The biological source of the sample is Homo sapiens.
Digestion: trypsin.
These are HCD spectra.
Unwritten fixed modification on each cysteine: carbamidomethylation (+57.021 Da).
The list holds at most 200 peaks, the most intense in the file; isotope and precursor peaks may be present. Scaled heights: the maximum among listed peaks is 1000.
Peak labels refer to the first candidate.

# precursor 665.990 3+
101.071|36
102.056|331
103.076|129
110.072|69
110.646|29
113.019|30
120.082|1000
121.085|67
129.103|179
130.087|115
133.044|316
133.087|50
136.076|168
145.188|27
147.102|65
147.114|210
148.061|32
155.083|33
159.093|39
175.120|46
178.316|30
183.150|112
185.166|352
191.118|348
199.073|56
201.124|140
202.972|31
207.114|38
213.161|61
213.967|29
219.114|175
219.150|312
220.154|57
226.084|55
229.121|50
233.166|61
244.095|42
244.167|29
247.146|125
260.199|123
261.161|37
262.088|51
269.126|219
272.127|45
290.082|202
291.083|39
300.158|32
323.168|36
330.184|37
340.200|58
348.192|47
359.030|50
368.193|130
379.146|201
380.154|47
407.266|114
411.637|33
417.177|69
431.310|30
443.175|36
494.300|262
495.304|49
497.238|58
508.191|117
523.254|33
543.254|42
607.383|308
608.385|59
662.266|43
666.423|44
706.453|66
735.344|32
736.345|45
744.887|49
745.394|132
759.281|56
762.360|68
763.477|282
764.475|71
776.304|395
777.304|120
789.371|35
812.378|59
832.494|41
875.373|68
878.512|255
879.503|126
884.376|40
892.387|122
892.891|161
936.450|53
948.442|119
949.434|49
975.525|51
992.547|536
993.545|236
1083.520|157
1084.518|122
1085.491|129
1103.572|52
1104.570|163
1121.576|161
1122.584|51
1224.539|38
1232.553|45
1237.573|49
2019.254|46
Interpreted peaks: E immonium (102.056); F immonium (120.082); F immonium+i (121.085); y1-H2O (129.103); y1-NH3 (130.087); C(cam) immonium (133.044); y1 (147.114); internal PG (155.083); internal VL-CO (185.166); a2 (191.118); internal LS (201.124); internal VL (213.161); b2 (219.114); internal EN-H2O (226.084); internal VE (229.121); internal FI-CO (233.166); internal EN (244.095); y2 (260.199); internal FI (261.161); internal CE-CO (262.088); internal PGN (269.126); internal N[+0.9840]GV (272.127); internal CE (290.082); internal CE+i (291.083); internal LSF-H2O (330.184); internal LSF (348.192); internal PGNV (368.193); b3 (379.146); y3 (407.266); y4 (494.300); y4+i (495.304); internal PGNVE (497.238); b4 (508.191); y5 (607.383); y5+i (608.385); b6 (662.266); y6 (706.453); y14²⁺ (744.887); b7-NH3 (759.281); y7 (763.477); y7+i (764.475); b7 (776.304); b7+i (777.304); b8 (875.373); y8 (878.512); y9-NH3 (975.525); y9 (992.547); y9+i (993.545); y10-H2O (1103.572); y10-NH3 (1104.570); y10 (1121.576); y10+i (1122.584)
Peptide: AFCEPGNVENN[+0.9840]GVLSFIK (secure, 98%)
Modified residues: deamidation on N11
Chemical formula: C88H134N22O29S
Matched intensity: 69%
Bond coverage: 15 of 17
Protein's organism: Homo sapiens
Order not shown by the fragments: A1-F2, P5-G6